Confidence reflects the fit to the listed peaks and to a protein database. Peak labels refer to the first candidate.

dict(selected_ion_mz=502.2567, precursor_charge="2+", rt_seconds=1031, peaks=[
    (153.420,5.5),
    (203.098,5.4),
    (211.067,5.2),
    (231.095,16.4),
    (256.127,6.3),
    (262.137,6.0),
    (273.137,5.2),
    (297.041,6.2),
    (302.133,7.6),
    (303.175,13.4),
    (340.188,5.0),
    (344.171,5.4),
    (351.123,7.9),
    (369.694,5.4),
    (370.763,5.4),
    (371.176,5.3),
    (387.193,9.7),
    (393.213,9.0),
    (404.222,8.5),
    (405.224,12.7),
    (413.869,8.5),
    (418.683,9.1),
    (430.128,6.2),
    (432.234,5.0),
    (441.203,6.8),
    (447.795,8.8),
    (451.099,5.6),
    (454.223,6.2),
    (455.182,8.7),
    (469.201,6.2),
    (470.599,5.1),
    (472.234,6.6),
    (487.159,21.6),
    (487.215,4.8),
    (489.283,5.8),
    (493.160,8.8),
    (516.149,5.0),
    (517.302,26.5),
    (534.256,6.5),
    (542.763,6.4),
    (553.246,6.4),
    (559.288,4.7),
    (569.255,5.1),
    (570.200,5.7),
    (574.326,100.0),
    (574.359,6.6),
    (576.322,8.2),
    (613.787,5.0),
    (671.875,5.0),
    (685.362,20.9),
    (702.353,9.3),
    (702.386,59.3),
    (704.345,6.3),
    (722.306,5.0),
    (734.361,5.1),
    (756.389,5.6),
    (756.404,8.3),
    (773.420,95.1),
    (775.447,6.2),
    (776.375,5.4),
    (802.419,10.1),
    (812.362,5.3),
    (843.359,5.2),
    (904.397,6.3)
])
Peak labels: 303.175 (y3 +GAR), 404.222 (y4 +T), 517.302 (y5 +I), 574.326 (y6 +G), 702.386 (y7 +Q), 773.420 (y8 +A), 231.095 (b2 +TE), 302.133 (b3 +A), 487.215 (b5 +QG), 387.193 (y4-NH3), 685.362 (y7-NH3), 756.404 (y8-NH3), 469.201 (b5-H2O), 812.362 (b9-NH3), 203.098 (a2)
Peptide: TEAQGITGAR
Certainty: firm
Mods: none; Calculated mass: 1002.5094 Da; Bonds covered: 6 of 9; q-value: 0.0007; Protein match: G-protein coupled receptor-associated sorting protein 2 (GPRASP2, Q96D09); Precursor neutral mass: 1002.499 Da

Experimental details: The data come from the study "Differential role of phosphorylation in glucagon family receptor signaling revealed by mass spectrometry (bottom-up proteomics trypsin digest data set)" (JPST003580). Sample species: Homo sapiens. Conditions of this sample: strain: FreeStyle 293-F; material: cells; treatment: vehicle (DMSO); time: 10 min. Proteins were digested with trypsin.